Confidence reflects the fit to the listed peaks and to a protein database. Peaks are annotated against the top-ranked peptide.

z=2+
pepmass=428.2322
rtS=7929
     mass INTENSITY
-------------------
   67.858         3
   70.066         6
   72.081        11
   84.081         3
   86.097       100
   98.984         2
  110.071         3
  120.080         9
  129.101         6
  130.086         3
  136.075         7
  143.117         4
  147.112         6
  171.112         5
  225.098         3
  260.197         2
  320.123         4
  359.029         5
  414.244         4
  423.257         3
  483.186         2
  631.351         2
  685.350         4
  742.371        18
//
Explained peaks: 147.11: y1 +K | 260.20: y2 +I | 423.26: y3 +Y | 685.35: y5 +FD | 742.37: y6 +G | 171.11: b2 +LG | 129.10: y1-H2O | 130.09: y1-NH3 | 143.12: a2 | 320.12: int. GFD | 483.19: int. GFDY | 84.08: imm. K-NH3 | 86.10: imm. L/I | 120.08: imm. F | 136.08: imm. Y
Call: LGFDYIK (confidence 0.99)
Modified residues: none; Theoretical neutral mass: 854.4538 Da; Precursor error: -4.6 ppm; Explained intensity: 82%; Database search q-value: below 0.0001; Source protein: Branched-chain-amino-acid aminotransferase (ilvE, Q88H54); Organism: Pseudomonas putida

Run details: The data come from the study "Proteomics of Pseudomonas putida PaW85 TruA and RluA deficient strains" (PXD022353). Biological source: Pseudomonas putida KT2440. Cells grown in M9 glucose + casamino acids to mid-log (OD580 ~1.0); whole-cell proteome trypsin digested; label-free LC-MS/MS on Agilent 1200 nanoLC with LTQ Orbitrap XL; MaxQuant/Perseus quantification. Recorded for this sample: strain: PaW85 (KT2440 isogenic); material: whole cells; genotype: wild type; medium: M9 glucose + casamino acids; time: mid-log phase. Enzyme used for proteolysis: trypsin. Data acquired on LTQ Orbitrap XL.